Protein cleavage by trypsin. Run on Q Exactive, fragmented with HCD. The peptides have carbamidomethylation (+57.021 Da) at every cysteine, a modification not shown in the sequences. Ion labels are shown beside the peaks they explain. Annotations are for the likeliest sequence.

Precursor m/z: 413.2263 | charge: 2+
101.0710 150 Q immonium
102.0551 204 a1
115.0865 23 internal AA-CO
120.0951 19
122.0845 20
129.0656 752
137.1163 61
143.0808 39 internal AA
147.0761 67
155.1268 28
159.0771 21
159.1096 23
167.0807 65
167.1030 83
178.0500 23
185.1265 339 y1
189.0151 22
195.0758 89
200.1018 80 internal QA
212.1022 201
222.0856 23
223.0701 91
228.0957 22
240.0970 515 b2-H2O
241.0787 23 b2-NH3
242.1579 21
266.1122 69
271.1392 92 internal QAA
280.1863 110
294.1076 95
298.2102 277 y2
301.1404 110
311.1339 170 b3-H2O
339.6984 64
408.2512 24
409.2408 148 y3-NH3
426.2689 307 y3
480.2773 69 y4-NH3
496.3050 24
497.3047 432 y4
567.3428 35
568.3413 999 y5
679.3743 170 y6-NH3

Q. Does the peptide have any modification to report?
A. Yes, specifically a heavy SILAC label on R7.

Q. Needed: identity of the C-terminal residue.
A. Arginine, symbol R.

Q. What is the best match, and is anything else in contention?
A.
  EQAAQLR[Label:13C(6)15N(4)] 0.99

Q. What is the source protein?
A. Replication factor C subunit 3 (RFC3, P40938), residues 21 to 27; the same sequence is also encoded elsewhere (other genes: 2).

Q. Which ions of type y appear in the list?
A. y1, y2, y3, y4 and y5.

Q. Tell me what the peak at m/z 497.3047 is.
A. The ion y4 accounts for m/z 497.3047: the last 4 residues (AQLR), charge 1+.